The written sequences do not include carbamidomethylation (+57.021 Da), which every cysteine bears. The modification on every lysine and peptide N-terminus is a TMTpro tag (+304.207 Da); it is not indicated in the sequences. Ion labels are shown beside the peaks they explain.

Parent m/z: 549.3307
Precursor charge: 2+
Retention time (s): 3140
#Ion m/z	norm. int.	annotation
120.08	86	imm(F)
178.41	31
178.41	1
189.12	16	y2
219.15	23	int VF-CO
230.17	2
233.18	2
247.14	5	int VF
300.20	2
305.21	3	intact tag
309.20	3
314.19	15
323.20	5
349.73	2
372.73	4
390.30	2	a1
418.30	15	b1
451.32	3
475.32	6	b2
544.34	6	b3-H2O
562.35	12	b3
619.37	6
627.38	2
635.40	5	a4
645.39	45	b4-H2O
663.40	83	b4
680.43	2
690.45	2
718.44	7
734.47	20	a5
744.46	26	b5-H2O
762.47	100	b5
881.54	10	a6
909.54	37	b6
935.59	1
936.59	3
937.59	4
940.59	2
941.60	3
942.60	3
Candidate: LGSTVFVA, confident
Modifications: only the fixed ones; Monoisotopic mass: 1096.6453 Da; Explained intensity: 83%; Backbone bonds with an ion: 6 of 7; Protein match: Heterogeneous nuclear ribonucleoprotein M (HNRNPM, P52272); Residues: 202-209; Precursor neutral mass: 1096.647 Da; Specificity: one end was not made by the enzyme; Stretches of unproven order: V7-A8

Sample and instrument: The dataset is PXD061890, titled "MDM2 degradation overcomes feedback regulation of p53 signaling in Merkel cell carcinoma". Taxonomy: Homo sapiens. Protease: trypsin. Run on Orbitrap Fusion Lumos, fragmented with HCD.